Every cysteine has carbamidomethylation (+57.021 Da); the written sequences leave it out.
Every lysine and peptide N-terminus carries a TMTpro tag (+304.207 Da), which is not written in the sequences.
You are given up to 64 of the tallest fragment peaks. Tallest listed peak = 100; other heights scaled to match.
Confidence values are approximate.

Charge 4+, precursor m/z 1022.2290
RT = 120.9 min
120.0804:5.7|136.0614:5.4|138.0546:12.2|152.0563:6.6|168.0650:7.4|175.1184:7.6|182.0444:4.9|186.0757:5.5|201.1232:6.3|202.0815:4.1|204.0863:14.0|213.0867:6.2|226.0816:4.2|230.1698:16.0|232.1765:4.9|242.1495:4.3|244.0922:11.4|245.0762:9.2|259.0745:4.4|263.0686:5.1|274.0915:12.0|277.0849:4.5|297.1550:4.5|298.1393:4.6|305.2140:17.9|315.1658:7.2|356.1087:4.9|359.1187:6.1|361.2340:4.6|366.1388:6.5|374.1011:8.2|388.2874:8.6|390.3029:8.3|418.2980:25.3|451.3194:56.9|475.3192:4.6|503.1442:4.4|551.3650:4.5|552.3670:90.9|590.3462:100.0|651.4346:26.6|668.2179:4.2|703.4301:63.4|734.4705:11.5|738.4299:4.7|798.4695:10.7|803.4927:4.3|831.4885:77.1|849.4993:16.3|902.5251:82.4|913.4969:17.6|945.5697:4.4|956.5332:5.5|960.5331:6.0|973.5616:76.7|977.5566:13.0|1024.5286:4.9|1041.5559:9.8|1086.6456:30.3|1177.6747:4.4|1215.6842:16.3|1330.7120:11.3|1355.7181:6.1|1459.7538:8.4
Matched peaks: internal-SL (201.1232), internal-NS (202.0815), internal-EN-H2O (226.0816), internal-LQ (242.1495), internal-EN (244.0922), internal-ED (245.0762), internal-EM[Oxidation]-H2O (259.0745), internal-DM[Oxidation] (263.0686), internal-EM[Oxidation] (277.0849), internal-INS-H2O (297.1550), tag ion (305.2140), internal-INS (315.1658), internal-DEN (359.1187), a1 (390.3029), b1 (418.2980), y1 (451.3194), b2 (475.3192), y2 (552.3670), b3 (590.3462), y3 (651.4346), b4 (703.4301), y4-CH4SO (734.4705), y4 (798.4695), a5 (803.4927), b5 (831.4885), y5-CH4SO (849.4993), b6 (902.5251), y5 (913.4969), a7 (945.5697), b7-NH3 (956.5332), b7 (973.5616), y6-CH4SO (977.5566), y6-NH3 (1024.5286), y6 (1041.5559), b8 (1086.6456), y8-CH4SO (1177.6747), b9 (1215.6842), b10 (1330.7120), y9 (1355.7181), b11 (1459.7538)
Match: IGDLQAAIEDEM[Oxidation]ES[Phospho]DENEDLINSLQDM[Oxidation]VTK
Confidence in the match: fairly confident
Close rivals: IGDLQAAIEDEM[Oxidation]ESDENEDLINS[Phospho]LQDM[Oxidation]VTK (doubtful)
Modifications: oxidation on M12, phosphorylation on S14 and oxidation on M27
Precursor error: -0.2 ppm
Bond coverage: 18 of 29
Source protein: Unconventional myosin-XVIIIa (Myo18a, Q9JMH9)
Position in protein: 1925-1954
Protein's organism: Mus musculus
Residues the ladder does not order: M12-I21, N22-L24

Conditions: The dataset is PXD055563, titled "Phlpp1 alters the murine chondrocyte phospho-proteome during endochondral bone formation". Sample source (organism): Mus musculus. Recorded for this sample: material: chondrocytes; extract: phosphopeptide enriched (Fe-NTA); fraction: 07. The digesting enzyme was trypsin. Instrument for these spectra: Orbitrap Fusion Lumos.